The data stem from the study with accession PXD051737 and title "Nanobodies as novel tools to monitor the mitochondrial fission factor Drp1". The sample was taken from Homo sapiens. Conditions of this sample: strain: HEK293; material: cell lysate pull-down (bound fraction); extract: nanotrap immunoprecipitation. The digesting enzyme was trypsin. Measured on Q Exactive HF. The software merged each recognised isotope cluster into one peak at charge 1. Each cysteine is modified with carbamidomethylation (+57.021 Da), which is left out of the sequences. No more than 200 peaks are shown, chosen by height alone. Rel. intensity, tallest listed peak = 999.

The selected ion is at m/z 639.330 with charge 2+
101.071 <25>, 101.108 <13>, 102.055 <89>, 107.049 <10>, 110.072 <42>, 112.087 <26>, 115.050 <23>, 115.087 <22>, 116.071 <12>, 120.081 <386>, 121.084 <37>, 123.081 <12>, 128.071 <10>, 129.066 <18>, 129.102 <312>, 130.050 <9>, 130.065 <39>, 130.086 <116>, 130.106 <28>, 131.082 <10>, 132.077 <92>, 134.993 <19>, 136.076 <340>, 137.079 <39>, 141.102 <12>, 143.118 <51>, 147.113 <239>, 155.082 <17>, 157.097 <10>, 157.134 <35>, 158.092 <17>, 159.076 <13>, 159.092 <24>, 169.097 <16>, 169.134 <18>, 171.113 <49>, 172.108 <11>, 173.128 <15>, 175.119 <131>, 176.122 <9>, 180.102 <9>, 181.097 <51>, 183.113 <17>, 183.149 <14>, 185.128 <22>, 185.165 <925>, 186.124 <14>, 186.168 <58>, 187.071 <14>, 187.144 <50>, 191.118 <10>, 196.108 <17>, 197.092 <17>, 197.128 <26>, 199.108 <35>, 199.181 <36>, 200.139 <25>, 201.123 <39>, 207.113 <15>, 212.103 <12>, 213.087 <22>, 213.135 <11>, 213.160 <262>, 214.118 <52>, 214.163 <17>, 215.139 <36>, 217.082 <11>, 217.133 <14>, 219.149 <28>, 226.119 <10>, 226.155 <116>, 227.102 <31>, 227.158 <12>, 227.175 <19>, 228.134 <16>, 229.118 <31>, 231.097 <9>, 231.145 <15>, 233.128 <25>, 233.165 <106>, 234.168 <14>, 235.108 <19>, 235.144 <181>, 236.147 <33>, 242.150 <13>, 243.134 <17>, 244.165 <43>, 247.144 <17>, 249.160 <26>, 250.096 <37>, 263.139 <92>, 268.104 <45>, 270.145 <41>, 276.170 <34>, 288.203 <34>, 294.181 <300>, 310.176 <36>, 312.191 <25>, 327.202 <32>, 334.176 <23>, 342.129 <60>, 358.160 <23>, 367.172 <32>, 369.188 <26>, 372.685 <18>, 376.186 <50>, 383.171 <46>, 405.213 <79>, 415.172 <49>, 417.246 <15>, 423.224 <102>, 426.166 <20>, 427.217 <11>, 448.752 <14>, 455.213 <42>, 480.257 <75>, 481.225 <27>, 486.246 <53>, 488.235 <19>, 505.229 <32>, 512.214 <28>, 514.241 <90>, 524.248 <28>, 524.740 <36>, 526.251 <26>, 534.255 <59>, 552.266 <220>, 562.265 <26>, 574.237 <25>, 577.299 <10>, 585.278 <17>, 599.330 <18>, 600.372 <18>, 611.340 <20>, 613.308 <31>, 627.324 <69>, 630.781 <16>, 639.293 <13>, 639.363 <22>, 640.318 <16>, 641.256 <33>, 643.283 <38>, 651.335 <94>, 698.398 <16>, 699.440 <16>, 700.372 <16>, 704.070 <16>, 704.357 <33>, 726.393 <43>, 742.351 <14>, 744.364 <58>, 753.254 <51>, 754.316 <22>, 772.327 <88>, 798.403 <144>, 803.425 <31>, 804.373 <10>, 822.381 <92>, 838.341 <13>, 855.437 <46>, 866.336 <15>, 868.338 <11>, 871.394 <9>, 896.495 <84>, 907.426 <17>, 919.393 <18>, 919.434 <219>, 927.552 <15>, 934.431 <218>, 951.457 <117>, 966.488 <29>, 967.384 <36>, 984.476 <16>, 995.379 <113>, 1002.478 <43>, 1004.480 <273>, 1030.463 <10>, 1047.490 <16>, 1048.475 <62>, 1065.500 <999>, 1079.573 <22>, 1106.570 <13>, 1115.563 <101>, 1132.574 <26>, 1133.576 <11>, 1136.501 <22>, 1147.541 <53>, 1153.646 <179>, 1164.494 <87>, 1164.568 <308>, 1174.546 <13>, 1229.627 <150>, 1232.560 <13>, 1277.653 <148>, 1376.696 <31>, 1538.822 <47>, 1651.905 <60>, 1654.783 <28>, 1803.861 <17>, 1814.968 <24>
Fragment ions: 101.11 imm. K, 102.06 imm. E, 110.07 imm. H, 120.08 imm. F, 121.08 imm. F M+1, 129.10 y1-H2O, 130.09 y1-NH3, 147.11 y1, 185.17 a2, 186.12 internal-VN-CO, 186.17 a2 M+1, 201.12 internal-VE-CO, 213.16 b2, 214.12 internal-VN, 214.16 b2 M+1, 219.15 internal-FV-CO, 229.12 internal-VE, 247.14 internal-FV, 268.10 internal-NH[Oxidation], 276.17 y2-H2O, 294.18 y2, 310.18 b3-NH3, 327.20 b3, 358.16 internal-VEE, 367.17 internal-VNH[Oxidation], 376.19 internal-FVE, 405.21 y3-H2O, 415.17 internal-NH[Oxidation]F, 423.22 y3, 480.26 b4, 505.23 internal-FVEE, 514.24 internal-VNH[Oxidation]F, 524.25 y8-H2O^2, 524.74 y8-NH3^2, 534.26 y4-H2O, 552.27 y4, 599.33 a5, 627.32 b5, 651.34 y5, 698.40 a6, 726.39 b6, 798.40 y6, 855.44 b7, 934.43 y7-NH3, 951.46 y7, 984.48 b8, 1047.49 y8-H2O, 1048.48 y8-NH3, 1065.50 y8, 1147.54 y9-NH3, 1164.57 y9, 1277.65 parent
Peptide call: LVNH[Oxidation]FVEEFK
Estimated confidence: strong, 90%
Modifications: oxidation on H4 | Molecular formula: C60H88N14O17 | Bond coverage: 9 of 9 | Protein's organism: Homo sapiens